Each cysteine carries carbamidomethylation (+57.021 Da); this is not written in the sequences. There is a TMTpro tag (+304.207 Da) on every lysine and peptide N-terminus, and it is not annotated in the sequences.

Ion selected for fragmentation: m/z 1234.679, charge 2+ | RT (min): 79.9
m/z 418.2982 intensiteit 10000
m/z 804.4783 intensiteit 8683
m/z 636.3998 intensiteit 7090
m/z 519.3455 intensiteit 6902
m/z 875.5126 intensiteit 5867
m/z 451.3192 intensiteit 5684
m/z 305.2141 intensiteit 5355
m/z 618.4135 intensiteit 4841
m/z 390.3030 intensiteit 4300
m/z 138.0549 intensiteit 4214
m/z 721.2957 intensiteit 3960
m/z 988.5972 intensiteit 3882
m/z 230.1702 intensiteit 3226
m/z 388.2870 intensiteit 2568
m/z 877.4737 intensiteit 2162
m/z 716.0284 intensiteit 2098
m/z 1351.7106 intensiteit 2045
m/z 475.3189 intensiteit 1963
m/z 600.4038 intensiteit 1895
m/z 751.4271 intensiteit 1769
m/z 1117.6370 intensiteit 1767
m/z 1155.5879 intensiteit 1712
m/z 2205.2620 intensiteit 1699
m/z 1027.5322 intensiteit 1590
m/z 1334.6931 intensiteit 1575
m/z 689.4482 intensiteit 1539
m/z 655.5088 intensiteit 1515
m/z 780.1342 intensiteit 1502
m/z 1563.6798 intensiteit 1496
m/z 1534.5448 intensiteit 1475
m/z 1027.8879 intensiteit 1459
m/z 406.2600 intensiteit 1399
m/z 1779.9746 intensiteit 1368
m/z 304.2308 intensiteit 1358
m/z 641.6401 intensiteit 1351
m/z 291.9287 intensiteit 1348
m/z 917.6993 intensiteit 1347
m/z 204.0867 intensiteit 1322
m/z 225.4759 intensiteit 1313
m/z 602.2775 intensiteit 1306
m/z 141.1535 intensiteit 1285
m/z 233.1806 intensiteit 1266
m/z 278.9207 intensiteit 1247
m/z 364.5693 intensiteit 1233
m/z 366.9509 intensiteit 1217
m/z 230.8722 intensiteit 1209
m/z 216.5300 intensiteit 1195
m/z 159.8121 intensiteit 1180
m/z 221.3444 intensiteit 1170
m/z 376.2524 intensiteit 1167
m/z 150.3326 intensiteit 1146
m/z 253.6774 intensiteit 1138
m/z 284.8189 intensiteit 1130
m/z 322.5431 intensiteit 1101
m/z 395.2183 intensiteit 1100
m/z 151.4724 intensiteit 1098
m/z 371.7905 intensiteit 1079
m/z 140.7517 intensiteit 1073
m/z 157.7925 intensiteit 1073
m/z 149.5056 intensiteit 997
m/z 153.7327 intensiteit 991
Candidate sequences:
1) LTVADALEPVQFEDGQK | very strong
Neutral mass: 2467.343 Da
Marked peaks:
451.3192: y1
636.3998: y3
751.4271: y4
1027.5322: y6
1155.5879: y7
1351.7106: y9
418.2982: b1
519.3455: b2
618.4135: b3
689.4482: b4
804.4783: b5
875.5126: b6
988.5972: b7
1117.6370: b8
1334.6931: y9-NH3
600.4038: b3-H2O
390.3030: a1
305.2141: intact tag

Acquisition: The sample was prepared from Rattus norvegicus. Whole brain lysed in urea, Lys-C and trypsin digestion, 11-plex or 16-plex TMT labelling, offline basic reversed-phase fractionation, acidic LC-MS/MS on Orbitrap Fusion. Conditions of this sample: material: whole brain. Protease for the digest: trypsin. The spectra come from Orbitrap Fusion, and fragmentation was by HCD.